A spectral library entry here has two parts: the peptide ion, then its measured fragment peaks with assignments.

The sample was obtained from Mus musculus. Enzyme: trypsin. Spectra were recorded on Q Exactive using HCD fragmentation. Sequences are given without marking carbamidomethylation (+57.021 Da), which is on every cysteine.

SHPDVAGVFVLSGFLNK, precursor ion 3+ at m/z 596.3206
[1009.510,2659] <b10>
[910.440,8555] <b9>
[887.554,4038]
[886.541,1161]
[778.443,6006] <y7>
[774.475,8848]
[773.466,3259]
[763.370,9365] <b8>
[735.376,1190] <a8>
[665.368,7451]
[664.308,5049] <b7>
[661.385,10000]
[660.382,6128]
[578.327,3074] <y5>
[529.343,2896]
[471.239,807]
[428.552,883]
[417.197,1011]
[399.186,1523]
[374.238,2627] <y3>
[373.191,787]
[304.111,1376]
[292.128,1313] <int(SGF)>
[288.201,792]
[286.102,5508]
[268.091,1136]
[261.154,3164] <y2>
[228.133,781] <int(LN)>
[226.118,948]
[225.097,829] <b2>
[219.147,1565]
[215.137,767]
[199.180,753]
[197.127,989]
[187.143,2805]
[185.164,1025]
[175.118,3674]
[169.132,886]
[147.112,999] <y1>
[136.074,1475]
[130.064,781]
[129.101,2998] <y1-H2O>
[123.080,856]
Estimated probability: 99%

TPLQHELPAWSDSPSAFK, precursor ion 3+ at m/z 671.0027
[1194.508,1505]
[1186.542,2134]
[1095.503,1416] <y10>
[1071.513,1512]
[1024.471,2805] <y9>
[1022.471,1801]
[987.520,2395] <b9>
[970.474,5146]
[948.448,1504]
[891.429,1997]
[838.389,5454] <y8>
[833.415,10000]
[820.418,2280]
[819.433,5441] <b7>
[818.434,5078]
[801.417,1466] <b7-H2O>
[762.377,5892]
[751.357,1552] <y7>
[718.381,1076] <int(PLQHEL)>
[706.347,2391] <b6>
[692.331,2119]
[661.811,2185]
[649.290,2810]
[642.307,1221]
[636.332,2836] <y6>
[632.271,1506]
[579.252,2777]
[561.241,1355]
[560.277,1089] <b5-NH3>
[551.257,1001]
[549.301,2497] <y5>
[536.265,2876]
[521.234,3290]
[508.207,2085]
[490.200,1999]
[485.740,3411]
[480.220,1445]
[450.196,2806]
[426.194,1156]
[371.153,1435]
[353.144,1021]
[343.159,910] <int(SPSA)>
[331.159,1405]
[327.128,1005]
[319.161,4961]
[319.111,1915]
[314.140,1197]
[294.179,1887] <y2>
[279.095,1133]
[270.106,2292]
[262.139,1874]
[251.100,1603]
[243.107,1365]
[242.148,1002]
[239.113,1882]
[213.085,1441]
[209.102,1036]
[201.122,952]
[175.117,1398]
[169.096,1656]
[159.091,7503] <immonium W>
[155.081,1843]
[147.112,4108] <y1>
[141.101,1282]
Estimated probability: 99%

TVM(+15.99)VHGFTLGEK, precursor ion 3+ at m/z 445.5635
[987.520,507] <y9>
[888.451,1850] <y8>
[791.384,328]
[751.395,3385] <y7>
[719.371,390]
[694.374,727] <y6>
[676.366,596] <y6-H2O>
[647.370,509]
[617.314,641] <y11²⁺>
[614.385,501]
[585.319,784] <y11-CH4SO²⁺>
[567.780,1442] <y10²⁺>
[547.307,869] <y5>
[535.781,1036] <y10-CH4SO²⁺>
[527.774,350]
[494.268,353] <y9²⁺>
[428.285,4165]
[411.258,326]
[384.169,458] <int(M(+15.99)VH)>
[359.027,4301]
[343.198,523]
[341.017,706]
[333.212,2355]
[333.175,1344] <y3>
[320.170,384]
[315.677,399]
[302.161,376]
[282.180,2301]
[276.155,507] <y2>
[262.148,508]
[258.143,625] <y2-H2O>
[249.125,312] <int(FT)>
[247.110,868] <int(VM(+15.99))>
[246.180,4816]
[233.164,210]
[228.169,704]
[225.041,255]
[219.115,1348] <int(VM(+15.99)-CO)>
[215.139,487] <int(TL)>
[201.123,2581] <b2>
[200.139,399]
[195.087,344] <int(HG)>
[187.144,597] <int(TL-CO)>
[187.071,204] <int(GE)>
[183.112,1044] <b2-H2O>
[175.119,861]
[173.128,10000] <a2>
[171.113,216] <int(LG)>
[167.055,471]
[166.086,592]
[166.061,209]
[159.091,509]
[155.117,2310]
[149.045,465]
[147.112,6865] <y1>
[143.117,672] <int(LG-CO)>
[136.075,1571]
[130.086,2654] <y1-NH3>
[129.102,4455] <y1-H2O>
[128.106,918]
[120.081,1985] <immonium F>
[110.071,2944] <immonium H>
[102.055,915] <immonium E>
[101.071,1403]
Estimated probability: 99%